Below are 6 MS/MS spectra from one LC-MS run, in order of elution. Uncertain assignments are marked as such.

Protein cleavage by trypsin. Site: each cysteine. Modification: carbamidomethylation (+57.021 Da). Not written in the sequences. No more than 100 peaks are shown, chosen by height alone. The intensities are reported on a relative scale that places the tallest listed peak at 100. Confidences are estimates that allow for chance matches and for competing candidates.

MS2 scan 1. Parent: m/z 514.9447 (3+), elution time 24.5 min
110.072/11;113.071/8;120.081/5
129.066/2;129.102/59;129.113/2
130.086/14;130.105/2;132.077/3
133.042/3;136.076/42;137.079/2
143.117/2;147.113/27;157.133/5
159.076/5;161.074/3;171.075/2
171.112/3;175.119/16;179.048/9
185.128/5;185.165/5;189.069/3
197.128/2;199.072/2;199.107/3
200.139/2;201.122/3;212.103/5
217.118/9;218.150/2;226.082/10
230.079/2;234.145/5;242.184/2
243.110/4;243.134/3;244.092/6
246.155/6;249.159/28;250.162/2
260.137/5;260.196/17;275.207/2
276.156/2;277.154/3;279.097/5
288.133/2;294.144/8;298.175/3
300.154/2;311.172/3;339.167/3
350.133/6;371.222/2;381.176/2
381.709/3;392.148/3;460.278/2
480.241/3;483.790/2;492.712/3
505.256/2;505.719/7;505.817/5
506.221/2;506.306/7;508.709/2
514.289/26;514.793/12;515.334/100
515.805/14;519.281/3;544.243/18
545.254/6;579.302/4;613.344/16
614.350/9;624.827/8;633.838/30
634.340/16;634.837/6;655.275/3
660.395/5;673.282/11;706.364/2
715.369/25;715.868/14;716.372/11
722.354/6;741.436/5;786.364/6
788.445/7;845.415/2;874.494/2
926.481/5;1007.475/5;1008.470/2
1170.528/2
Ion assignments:
  147.113 y1
  260.196 y2
  874.494 y7
  519.281 y8^2
  633.838 y11^2
  715.369 y12^2
  277.154 b2
  129.102 y1-18
  130.086 y1-17
  242.184 y2-18
  624.827 y11-18^2
  706.364 y12-18^2
  249.159 a2
  136.076 immonium Y
  130.105 y1-18+i
  137.079 immonium Y+i
  250.162 a2+i
  634.340 y11^2+i
  634.837 y11^2+2i
  715.868 y12^2+i
  716.372 y12^2+2i
Candidate peptides:
  IYGTAYNKKEDLK, probability 0.90

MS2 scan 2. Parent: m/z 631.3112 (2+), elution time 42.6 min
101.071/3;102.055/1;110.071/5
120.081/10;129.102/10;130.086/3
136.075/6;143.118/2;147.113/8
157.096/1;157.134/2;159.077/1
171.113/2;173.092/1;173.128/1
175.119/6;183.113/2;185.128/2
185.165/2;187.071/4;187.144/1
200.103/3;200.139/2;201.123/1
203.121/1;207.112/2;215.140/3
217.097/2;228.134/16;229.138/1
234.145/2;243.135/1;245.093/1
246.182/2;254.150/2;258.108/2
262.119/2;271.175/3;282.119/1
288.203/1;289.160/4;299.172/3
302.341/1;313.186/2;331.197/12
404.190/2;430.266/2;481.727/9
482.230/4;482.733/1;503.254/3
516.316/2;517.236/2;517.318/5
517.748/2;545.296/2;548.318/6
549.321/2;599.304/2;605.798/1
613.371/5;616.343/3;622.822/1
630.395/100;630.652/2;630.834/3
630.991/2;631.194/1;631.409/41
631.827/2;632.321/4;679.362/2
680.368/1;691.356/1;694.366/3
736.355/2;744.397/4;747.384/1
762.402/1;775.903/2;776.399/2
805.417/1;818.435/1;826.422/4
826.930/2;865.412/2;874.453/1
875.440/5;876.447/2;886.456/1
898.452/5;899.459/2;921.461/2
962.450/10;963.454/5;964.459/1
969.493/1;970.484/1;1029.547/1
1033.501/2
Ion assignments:
  147.113 y1
  234.145 y2
  331.197 y3
  430.266 y4
  545.296 y5
  886.456 y8
  262.119 b2
  129.102 y1-18
  130.086 y1-17
  313.186 y3-18
  245.093 b2-17
  120.081 immonium F
Candidate peptides:
  FNNNNIDVPSK, probability 0.98
Apparently also in the isolation window: AGVAPEM[+15.9949]VDEVK [z=2] - b3 228.134, y2 246.182, b4 299.172, y6 736.355, y8 962.450

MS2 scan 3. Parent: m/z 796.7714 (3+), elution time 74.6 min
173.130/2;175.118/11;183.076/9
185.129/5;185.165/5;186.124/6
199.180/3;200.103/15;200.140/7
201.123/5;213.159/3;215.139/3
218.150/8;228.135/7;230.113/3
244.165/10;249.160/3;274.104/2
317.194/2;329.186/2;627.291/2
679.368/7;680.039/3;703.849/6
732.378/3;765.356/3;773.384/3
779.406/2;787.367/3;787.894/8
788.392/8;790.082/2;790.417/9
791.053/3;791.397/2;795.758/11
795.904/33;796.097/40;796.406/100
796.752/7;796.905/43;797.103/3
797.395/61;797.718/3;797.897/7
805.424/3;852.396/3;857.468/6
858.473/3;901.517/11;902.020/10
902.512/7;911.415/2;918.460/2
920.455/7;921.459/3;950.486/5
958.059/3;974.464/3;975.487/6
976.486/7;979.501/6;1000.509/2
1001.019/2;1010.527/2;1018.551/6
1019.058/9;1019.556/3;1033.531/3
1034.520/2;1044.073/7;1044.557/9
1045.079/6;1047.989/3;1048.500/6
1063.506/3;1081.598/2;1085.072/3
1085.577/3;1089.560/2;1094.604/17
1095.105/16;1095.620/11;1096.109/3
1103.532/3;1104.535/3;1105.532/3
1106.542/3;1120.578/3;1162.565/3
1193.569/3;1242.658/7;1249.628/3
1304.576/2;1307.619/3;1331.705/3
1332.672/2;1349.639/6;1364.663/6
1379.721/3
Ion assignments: nothing assigned
Candidate peptides: unassigned

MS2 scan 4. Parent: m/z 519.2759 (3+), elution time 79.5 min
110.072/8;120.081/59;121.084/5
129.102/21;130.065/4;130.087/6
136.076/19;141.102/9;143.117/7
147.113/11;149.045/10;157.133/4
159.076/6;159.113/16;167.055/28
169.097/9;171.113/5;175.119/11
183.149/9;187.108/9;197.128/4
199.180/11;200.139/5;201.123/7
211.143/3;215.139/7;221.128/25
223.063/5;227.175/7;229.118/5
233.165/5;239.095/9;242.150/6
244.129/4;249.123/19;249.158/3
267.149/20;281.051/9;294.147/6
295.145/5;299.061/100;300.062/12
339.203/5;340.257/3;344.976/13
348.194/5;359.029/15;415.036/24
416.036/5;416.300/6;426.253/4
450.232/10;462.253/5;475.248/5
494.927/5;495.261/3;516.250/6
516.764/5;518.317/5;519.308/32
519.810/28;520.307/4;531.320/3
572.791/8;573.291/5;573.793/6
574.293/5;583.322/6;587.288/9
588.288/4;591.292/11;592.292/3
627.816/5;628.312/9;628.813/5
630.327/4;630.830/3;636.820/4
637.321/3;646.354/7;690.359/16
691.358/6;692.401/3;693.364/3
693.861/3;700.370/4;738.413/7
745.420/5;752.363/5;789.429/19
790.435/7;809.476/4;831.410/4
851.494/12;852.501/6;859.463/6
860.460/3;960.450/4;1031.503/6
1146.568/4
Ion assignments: nothing assigned
Candidate peptides: no confident match

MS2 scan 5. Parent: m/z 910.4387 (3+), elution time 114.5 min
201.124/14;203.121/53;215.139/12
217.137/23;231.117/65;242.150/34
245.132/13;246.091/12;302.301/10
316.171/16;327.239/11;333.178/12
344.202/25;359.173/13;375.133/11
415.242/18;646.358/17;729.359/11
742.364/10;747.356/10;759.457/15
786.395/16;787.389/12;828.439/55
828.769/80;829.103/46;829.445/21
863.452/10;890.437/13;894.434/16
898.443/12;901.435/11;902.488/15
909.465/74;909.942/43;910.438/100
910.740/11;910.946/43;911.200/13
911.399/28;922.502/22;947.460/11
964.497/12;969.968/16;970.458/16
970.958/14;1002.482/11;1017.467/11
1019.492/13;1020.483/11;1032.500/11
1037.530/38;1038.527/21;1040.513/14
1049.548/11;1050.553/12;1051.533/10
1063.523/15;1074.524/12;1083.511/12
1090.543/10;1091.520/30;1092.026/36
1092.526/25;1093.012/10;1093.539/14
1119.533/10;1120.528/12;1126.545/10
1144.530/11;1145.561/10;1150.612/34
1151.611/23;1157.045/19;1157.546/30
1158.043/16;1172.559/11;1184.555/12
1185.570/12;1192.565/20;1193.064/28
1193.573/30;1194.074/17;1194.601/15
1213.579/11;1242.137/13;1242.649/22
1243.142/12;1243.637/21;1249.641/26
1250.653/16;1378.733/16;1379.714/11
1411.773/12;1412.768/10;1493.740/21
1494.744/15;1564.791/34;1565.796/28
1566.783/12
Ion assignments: nothing assigned
Candidate peptides: unassigned

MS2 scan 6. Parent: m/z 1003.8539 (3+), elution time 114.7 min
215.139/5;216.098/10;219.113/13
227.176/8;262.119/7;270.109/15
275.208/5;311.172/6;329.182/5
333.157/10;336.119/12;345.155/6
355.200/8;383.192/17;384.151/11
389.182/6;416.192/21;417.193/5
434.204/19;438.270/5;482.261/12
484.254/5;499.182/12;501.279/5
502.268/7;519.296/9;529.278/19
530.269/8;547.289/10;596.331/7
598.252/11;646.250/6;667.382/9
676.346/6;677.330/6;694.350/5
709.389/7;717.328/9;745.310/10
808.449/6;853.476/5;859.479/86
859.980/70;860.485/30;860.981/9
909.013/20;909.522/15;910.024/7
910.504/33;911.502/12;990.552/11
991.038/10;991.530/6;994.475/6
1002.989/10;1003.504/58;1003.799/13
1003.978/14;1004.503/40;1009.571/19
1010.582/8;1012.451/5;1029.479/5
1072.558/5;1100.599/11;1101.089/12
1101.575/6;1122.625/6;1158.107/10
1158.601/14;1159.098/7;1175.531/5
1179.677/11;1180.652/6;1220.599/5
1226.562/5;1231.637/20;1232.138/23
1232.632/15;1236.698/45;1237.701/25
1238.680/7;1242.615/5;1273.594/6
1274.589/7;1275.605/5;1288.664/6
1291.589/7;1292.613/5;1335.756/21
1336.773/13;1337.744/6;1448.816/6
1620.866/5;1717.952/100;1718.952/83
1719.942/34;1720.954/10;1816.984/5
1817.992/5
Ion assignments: nothing assigned
Candidate peptides: no confident match